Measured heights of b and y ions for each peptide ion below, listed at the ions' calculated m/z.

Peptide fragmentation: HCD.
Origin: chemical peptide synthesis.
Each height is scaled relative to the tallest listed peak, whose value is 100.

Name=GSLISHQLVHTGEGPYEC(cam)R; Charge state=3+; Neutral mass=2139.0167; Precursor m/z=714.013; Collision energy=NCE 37
[145.061,3] b2 | [175.119,16] y1 | [258.145,28] b3 | [335.150,60] y2 | [464.192,6] y3
[536.799,5] b10++ | [603.254,23] y10++ | [627.255,11] y4 | [723.378,24] b7 | [724.308,31] y5
[773.359,4] y13++ | [781.330,84] y6 | [836.462,25] b8 | [841.889,11] y14++ | [885.405,20] y15++
[910.372,22] y7 | [935.531,25] b9 | [941.947,6] y16++ | [967.394,91] y8 | [1068.442,100] y9
[1205.500,76] y10 | [1304.569,32] y11 | [1417.653,22] y12 | [1545.711,5] y13
END

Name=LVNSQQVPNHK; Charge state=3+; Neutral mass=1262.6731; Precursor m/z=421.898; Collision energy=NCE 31
[147.113,14] y1 | [213.160,16] b2 | [248.137,4] y4++ | [284.172,20] y2 | [327.203,6] b3
[398.215,10] y3 | [414.235,4] b4 | [425.730,2] y7++ | [469.246,7] y8++ | [495.267,100] y4
[526.268,10] y9++ | [542.293,7] b5 | [575.802,3] y10++ | [594.336,18] y5 | [670.352,5] b6
[722.394,10] y6 | [850.453,3] y7 | [937.485,5] y8
END

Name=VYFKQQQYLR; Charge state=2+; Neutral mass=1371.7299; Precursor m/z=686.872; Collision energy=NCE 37
[175.119,33] y1 | [263.139,45] b2 | [288.203,11] y2 | [410.207,2] b3 | [451.266,15] y3
[482.272,26] y7++ | [555.806,14] y8++ | [579.325,20] y4 | [637.338,7] y9++ | [666.361,3] b5
[707.383,50] y5 | [835.442,100] y6 | [963.537,53] y7 | [1110.605,51] y8 | [1273.669,5] y9
END

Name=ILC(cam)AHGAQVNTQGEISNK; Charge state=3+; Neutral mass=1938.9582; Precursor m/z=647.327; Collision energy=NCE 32
[147.113,9] y1 | [227.175,14] b2 | [261.156,11] y2 | [348.188,29] y3 | [426.213,7] b8++
[461.272,13] y4 | [583.293,13] b11++ | [590.314,3] y5 | [595.302,3] b5 | [647.336,100] y6
[652.324,7] b6 | [723.361,18] b7 | [741.868,3] y14++ | [775.394,12] y7 | [851.419,39] b8
[857.402,12] y16++ | [876.442,23] y8 | [913.944,3] y17++ | [950.488,21] b9 | [990.485,20] y9
[1064.531,13] b10 | [1089.553,3] y10 | [1345.671,3] y13
END

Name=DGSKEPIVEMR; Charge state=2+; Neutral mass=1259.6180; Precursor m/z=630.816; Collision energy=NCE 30
[175.119,8] y1 | [260.088,1] b3 | [306.159,14] y2 | [372.707,2] y6++ | [388.183,8] b4
[435.202,5] y3 | [501.276,7] y8++ | [517.225,30] b5 | [534.270,5] y4 | [544.792,4] y9++
[573.303,26] y10++ | [647.354,1] y5 | [727.362,1] b7 | [744.407,100] y6 | [873.450,35] y7
[955.473,2] b9 | [1088.577,1] y9
END

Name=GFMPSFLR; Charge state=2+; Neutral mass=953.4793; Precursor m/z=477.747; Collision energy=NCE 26
[205.097,21] b2 | [310.182,33] y5++ | [336.138,4] b3 | [375.702,19] y6++ | [435.271,1] y3
[522.303,6] y4 | [619.356,100] y5 | [750.397,16] y6
END

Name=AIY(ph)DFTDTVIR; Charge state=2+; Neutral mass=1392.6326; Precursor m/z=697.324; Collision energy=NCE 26
[175.119,10] y1 | [185.128,31] b2 | [288.203,9] y2 | [387.271,6] y3 | [428.158,23] b3
[488.319,14] y4 | [543.185,19] b4 | [603.346,18] y5 | [605.263,2] y9++ | [661.805,26] y10++
[690.253,6] b5 | [704.394,37] y6 | [791.301,3] b6 | [851.462,24] y7 | [906.328,3] b7
[966.489,33] y8 | [1007.376,1] b8 | [1106.444,1] b9 | [1209.519,100] y9 | [1219.528,3] b10
END

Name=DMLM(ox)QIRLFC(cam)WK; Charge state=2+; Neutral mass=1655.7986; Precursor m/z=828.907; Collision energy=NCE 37
[147.113,45] y1 | [247.075,100] b2 | [333.192,48] y2 | [360.159,35] b3 | [493.223,45] y3
[507.194,6] b4 | [575.813,6] y8++ | [640.291,12] y4 | [649.331,8] y9++ | [909.476,36] y6
[1022.560,28] y7 | [1150.619,39] y8 | [1164.590,7] b9 | [1297.654,8] y9
END